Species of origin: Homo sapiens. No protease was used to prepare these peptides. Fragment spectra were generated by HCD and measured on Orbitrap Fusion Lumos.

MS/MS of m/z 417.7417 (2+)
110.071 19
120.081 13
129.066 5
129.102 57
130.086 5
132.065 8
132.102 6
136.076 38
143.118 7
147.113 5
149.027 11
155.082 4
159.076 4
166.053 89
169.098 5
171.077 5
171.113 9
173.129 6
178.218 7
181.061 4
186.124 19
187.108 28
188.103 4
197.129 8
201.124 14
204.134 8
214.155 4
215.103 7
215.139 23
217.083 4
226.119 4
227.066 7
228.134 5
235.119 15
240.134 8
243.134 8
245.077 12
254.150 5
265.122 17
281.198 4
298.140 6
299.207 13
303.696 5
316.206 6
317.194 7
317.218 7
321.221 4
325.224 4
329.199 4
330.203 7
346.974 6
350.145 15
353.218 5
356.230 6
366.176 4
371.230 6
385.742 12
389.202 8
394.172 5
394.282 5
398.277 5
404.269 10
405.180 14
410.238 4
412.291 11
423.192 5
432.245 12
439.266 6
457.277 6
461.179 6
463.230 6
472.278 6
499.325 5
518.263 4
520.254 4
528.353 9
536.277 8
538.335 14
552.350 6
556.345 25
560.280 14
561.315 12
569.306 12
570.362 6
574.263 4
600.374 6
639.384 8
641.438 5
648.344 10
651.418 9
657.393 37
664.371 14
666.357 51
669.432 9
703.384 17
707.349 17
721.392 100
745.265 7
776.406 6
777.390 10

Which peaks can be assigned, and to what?
a2 at 143.118; y1 at 166.053; b2 at 171.113; y2-CH4SO at 201.124; y2 at 265.122; b3-H2O at 281.198; b3 at 299.207; int(GKIG) at 356.230; y3 at 366.176; int(IGTV) at 371.230; prec-CH4SO++ at 385.742; b4-H2O at 394.282; y4-H2O at 405.180; b4 at 412.291; y4 at 423.192; y5-CH4SO at 472.278; y5-H2O at 518.263; y5 at 536.277; b6-H2O at 552.350; b6 at 570.362; y6-CH4SO at 600.374; a7 at 641.438; b7-H2O at 651.418; y7-CH4SO at 657.393; y6 at 664.371; b7 at 669.432; y7-H2O at 703.384; y7 at 721.392

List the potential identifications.
IGKIGTVM[+15.9949] - 0.95

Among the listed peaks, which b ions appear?
b2, b3, b4, b6 and b7.